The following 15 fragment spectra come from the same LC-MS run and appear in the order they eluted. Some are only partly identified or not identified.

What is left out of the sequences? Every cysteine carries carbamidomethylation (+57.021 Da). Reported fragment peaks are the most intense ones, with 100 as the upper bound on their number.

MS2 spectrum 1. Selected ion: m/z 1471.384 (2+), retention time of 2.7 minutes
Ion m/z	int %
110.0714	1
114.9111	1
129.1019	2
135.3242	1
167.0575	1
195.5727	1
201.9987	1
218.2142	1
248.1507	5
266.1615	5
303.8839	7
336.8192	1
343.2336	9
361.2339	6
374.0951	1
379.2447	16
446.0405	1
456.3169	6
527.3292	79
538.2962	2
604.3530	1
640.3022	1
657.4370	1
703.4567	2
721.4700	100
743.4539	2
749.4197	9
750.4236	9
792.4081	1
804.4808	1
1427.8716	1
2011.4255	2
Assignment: none found

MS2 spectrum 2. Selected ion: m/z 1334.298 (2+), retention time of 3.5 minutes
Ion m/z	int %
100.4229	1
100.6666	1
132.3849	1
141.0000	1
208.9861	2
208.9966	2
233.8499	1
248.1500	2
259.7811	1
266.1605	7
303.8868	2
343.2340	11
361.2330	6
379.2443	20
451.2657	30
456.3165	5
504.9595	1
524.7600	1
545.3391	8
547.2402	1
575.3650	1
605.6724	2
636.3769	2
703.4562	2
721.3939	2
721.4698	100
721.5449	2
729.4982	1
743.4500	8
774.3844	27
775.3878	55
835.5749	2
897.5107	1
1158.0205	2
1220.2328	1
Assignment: unidentified

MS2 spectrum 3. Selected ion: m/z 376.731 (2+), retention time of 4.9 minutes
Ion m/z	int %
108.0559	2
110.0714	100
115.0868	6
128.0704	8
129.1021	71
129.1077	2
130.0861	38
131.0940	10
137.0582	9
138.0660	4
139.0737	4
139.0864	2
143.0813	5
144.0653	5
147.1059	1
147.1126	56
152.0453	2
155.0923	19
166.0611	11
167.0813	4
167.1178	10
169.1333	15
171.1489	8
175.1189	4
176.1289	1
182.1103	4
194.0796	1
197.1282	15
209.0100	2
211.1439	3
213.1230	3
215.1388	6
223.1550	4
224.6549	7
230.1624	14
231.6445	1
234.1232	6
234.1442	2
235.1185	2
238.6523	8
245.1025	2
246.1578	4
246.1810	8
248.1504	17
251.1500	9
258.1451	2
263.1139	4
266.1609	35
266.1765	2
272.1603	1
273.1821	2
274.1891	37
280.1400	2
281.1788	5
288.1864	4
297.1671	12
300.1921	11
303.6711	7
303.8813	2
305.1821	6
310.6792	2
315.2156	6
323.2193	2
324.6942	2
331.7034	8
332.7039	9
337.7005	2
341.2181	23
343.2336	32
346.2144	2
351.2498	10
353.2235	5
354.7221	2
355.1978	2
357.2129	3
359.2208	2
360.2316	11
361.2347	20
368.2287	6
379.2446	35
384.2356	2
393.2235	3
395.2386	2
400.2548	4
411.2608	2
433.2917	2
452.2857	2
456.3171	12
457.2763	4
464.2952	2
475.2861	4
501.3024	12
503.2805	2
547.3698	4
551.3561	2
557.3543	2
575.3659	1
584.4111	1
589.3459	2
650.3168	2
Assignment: no confident match

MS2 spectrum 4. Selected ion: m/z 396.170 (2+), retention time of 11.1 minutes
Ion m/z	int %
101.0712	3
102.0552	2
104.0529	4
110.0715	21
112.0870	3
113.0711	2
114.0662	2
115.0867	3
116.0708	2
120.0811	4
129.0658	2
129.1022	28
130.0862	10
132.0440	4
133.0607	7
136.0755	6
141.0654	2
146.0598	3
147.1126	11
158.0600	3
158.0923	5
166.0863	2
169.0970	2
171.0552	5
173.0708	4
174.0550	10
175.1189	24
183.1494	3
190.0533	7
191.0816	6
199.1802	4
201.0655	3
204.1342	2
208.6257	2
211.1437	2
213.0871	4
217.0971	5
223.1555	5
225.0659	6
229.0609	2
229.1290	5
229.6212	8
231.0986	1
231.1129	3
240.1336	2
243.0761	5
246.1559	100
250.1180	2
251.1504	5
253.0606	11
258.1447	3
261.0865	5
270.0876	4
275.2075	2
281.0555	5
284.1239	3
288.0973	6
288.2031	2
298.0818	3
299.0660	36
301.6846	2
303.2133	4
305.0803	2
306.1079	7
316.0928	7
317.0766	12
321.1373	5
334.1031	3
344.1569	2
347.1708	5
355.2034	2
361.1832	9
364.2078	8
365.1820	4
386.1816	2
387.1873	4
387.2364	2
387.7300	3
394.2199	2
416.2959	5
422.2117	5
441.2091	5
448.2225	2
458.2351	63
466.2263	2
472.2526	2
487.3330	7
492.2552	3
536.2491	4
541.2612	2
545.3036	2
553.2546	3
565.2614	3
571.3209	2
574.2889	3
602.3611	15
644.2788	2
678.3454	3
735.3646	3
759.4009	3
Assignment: unassigned

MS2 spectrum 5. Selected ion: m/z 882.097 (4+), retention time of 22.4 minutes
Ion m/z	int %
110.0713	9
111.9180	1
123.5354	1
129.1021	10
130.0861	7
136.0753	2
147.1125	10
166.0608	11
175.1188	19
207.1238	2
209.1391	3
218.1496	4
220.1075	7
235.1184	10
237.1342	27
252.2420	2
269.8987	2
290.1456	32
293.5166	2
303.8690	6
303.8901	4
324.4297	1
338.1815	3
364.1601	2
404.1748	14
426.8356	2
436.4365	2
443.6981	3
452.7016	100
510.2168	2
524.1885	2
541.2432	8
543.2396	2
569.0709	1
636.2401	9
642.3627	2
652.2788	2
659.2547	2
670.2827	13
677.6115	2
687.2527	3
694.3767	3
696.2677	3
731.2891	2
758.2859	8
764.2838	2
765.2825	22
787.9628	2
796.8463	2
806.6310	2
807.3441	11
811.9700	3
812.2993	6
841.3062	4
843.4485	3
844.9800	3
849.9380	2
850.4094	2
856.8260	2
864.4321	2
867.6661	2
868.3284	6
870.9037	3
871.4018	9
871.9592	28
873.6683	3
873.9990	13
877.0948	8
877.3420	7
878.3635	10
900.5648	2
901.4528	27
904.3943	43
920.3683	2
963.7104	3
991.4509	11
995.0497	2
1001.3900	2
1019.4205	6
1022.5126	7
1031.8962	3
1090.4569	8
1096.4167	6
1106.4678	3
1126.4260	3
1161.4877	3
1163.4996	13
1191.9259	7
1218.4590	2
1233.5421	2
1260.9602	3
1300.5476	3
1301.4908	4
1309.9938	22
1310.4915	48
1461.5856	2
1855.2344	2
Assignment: no confident match

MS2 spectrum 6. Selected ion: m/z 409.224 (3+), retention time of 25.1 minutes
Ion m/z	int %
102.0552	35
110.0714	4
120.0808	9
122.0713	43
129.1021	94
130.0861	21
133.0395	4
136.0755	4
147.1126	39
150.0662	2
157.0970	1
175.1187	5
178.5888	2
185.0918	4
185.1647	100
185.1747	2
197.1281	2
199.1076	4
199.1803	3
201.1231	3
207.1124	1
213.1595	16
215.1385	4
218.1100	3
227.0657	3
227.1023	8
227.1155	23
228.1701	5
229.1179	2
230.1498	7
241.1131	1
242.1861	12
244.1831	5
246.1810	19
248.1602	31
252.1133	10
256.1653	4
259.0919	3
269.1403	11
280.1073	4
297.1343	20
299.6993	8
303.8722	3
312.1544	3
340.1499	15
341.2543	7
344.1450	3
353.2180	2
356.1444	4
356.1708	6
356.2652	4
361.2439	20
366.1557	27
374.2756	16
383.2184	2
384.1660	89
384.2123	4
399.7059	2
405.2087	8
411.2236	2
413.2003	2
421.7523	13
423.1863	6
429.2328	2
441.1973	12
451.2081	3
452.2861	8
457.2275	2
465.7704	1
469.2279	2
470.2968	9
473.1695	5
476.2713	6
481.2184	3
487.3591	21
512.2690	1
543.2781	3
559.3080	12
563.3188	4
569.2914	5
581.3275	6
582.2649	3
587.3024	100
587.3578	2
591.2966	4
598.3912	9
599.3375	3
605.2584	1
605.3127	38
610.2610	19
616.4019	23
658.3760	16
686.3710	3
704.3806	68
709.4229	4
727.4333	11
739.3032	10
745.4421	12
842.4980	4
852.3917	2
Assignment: unassigned

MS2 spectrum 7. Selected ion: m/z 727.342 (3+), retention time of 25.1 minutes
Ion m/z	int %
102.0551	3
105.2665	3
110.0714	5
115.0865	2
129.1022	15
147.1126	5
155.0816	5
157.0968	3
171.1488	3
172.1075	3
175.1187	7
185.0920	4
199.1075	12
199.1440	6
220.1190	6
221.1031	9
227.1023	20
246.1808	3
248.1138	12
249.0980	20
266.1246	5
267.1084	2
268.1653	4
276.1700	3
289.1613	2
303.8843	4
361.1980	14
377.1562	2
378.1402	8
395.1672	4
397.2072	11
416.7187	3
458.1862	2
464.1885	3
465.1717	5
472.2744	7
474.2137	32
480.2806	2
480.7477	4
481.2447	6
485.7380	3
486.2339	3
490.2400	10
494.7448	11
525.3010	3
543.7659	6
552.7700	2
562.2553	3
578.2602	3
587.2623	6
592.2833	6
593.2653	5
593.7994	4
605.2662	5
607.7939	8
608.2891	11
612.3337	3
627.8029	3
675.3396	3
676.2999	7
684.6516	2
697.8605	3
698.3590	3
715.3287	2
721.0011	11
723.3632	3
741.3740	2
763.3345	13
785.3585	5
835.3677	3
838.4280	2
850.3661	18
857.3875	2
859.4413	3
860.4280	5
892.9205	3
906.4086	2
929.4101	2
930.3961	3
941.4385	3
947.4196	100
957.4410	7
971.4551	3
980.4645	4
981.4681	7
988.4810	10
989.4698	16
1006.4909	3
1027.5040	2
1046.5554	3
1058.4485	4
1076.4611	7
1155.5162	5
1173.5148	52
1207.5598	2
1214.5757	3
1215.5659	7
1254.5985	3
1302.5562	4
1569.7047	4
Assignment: none found

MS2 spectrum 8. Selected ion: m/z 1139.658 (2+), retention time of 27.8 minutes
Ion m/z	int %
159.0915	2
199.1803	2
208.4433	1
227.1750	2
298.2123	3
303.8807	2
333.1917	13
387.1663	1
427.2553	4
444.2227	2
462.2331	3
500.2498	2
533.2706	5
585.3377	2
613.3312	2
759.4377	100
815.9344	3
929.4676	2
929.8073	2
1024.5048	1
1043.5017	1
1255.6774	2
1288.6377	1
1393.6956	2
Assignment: no confident match

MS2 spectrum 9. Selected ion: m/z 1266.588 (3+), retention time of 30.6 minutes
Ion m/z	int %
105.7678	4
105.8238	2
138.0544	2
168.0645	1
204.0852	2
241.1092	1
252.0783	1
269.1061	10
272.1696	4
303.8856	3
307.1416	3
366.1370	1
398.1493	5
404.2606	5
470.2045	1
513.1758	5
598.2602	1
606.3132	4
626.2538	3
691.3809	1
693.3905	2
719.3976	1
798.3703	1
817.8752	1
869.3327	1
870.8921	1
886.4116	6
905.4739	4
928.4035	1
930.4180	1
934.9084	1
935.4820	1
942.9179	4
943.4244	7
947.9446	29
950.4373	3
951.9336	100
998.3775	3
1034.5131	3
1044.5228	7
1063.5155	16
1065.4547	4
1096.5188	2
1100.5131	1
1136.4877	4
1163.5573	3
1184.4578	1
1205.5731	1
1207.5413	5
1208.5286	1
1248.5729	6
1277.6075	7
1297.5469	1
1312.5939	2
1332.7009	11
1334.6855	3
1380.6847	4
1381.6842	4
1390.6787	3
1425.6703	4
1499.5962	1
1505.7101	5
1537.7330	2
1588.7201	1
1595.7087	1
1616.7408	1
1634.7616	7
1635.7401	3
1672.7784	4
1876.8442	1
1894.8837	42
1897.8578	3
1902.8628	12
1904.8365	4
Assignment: unknown

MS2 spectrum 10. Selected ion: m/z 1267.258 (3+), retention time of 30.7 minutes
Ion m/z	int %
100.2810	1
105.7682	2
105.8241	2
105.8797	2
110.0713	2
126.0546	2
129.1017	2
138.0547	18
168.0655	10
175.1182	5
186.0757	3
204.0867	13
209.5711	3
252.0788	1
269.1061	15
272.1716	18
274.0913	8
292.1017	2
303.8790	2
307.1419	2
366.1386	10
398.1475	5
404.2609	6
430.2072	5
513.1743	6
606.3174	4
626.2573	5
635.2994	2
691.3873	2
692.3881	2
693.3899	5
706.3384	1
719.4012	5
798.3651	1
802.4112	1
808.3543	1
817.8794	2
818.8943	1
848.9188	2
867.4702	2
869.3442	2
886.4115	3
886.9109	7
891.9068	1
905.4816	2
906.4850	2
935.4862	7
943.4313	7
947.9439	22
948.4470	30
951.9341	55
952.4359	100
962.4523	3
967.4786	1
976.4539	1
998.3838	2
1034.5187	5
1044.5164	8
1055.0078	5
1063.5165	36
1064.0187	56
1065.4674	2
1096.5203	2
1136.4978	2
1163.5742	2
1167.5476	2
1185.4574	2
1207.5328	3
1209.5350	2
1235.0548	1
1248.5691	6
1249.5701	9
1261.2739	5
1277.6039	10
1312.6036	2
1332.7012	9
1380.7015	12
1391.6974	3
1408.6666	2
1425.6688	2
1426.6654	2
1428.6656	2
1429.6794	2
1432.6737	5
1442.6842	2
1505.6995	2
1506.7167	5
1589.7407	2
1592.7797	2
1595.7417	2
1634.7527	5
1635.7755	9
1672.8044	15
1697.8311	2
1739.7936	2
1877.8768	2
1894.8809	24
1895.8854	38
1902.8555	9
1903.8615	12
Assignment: no confident match

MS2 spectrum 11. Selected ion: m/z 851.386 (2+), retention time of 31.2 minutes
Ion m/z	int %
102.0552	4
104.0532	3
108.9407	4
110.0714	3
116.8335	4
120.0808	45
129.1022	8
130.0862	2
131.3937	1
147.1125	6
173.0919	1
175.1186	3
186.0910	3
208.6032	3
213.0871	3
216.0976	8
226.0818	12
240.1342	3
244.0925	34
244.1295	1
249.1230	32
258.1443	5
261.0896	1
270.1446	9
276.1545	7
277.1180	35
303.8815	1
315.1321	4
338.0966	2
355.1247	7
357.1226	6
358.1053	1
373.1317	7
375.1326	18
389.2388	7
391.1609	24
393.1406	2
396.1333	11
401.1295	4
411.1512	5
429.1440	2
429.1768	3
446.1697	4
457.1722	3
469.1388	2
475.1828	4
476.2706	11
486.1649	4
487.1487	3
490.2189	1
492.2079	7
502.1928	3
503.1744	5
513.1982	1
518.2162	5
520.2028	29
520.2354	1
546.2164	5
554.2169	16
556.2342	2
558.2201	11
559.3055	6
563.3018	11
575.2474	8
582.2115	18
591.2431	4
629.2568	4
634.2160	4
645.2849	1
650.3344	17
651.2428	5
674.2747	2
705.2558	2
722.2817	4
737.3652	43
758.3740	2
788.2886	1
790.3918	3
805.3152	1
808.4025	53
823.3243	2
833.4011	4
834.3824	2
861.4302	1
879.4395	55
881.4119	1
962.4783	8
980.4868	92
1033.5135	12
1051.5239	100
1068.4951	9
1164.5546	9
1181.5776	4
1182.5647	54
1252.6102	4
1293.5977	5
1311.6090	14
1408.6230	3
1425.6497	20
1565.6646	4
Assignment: no peptide assigned

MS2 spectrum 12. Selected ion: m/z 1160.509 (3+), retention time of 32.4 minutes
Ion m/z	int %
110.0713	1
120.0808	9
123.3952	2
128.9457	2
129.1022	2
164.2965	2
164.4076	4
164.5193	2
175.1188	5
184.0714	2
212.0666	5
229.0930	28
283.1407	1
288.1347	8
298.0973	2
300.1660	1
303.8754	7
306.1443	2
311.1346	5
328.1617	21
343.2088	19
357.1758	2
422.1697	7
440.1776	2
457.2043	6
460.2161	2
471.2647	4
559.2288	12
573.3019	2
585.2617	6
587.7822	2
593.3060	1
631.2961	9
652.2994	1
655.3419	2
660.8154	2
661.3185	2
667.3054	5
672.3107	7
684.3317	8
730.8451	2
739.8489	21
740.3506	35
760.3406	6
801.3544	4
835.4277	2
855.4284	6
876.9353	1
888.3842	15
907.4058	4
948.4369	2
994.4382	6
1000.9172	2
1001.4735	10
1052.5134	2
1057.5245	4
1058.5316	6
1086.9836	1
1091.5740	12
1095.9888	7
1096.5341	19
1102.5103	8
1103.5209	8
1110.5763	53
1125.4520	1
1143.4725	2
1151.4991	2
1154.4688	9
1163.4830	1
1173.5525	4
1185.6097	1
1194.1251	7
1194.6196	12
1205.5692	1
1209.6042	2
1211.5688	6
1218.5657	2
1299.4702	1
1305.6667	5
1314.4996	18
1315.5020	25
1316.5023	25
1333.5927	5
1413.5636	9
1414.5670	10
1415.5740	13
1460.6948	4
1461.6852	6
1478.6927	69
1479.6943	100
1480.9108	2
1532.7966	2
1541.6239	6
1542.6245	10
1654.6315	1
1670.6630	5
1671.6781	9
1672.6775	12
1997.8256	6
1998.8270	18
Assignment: no reliable match

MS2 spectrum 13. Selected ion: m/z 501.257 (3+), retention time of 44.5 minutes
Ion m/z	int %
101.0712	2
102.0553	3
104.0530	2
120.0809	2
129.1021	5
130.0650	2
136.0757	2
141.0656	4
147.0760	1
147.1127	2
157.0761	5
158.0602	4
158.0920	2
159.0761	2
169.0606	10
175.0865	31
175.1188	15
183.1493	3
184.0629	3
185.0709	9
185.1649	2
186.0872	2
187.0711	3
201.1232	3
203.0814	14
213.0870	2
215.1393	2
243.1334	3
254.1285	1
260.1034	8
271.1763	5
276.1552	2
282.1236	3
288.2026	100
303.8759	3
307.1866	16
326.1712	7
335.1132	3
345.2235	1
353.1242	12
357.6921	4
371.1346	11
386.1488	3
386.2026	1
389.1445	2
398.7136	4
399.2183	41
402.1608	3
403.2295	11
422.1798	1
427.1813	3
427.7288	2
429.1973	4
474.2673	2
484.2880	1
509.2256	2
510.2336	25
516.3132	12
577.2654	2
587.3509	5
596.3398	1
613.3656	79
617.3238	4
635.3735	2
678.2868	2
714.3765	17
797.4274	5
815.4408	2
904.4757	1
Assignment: unassigned

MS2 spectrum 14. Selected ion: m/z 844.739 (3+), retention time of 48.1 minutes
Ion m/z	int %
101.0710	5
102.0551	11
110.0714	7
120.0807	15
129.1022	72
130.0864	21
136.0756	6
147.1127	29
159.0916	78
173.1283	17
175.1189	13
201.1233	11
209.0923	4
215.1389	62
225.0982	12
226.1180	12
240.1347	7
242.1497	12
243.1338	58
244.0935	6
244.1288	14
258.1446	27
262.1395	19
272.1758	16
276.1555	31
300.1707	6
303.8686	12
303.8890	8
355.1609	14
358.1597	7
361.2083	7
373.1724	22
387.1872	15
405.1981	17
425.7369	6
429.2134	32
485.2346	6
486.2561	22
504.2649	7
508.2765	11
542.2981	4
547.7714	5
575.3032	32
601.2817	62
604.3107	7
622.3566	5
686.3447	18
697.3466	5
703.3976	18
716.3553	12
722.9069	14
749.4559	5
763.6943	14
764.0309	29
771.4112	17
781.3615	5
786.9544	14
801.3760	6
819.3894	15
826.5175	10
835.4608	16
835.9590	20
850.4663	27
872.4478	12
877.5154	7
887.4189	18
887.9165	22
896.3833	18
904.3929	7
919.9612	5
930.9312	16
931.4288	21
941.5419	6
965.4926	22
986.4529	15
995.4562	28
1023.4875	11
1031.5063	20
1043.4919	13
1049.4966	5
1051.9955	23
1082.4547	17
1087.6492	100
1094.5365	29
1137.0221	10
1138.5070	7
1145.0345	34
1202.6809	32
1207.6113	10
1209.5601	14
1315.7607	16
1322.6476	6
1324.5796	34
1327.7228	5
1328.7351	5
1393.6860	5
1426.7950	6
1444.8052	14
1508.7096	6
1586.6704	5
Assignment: unassigned

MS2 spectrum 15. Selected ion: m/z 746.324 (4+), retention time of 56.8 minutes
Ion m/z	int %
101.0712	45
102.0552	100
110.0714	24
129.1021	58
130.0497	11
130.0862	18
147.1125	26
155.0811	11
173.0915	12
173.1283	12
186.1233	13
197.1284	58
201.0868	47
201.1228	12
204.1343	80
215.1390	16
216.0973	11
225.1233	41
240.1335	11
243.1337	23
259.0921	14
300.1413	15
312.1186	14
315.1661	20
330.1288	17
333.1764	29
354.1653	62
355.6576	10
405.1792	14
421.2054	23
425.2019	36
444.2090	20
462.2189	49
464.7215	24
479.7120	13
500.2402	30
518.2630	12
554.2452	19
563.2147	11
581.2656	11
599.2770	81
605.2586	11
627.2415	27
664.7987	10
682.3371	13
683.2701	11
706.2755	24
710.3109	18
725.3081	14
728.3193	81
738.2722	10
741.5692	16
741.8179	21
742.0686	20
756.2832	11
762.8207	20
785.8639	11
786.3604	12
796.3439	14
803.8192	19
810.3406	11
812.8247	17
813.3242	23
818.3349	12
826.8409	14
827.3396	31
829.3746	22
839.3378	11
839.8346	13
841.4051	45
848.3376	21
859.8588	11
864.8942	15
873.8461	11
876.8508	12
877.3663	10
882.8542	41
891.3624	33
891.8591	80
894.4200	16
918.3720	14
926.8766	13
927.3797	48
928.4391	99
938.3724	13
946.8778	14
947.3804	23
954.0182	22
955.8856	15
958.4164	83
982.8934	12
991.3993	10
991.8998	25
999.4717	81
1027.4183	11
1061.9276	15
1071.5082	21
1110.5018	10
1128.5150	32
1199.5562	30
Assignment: no reliable match

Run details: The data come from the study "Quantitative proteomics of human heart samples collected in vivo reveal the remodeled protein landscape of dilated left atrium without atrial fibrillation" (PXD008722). Taxon: Homo sapiens. Recorded for this sample: material: right atrium biopsy; clinical group: mitral valve regurgitation; fraction: 10. Peptides were produced with trypsin as the protease. Instrument = Q Exactive; fragmentation = HCD.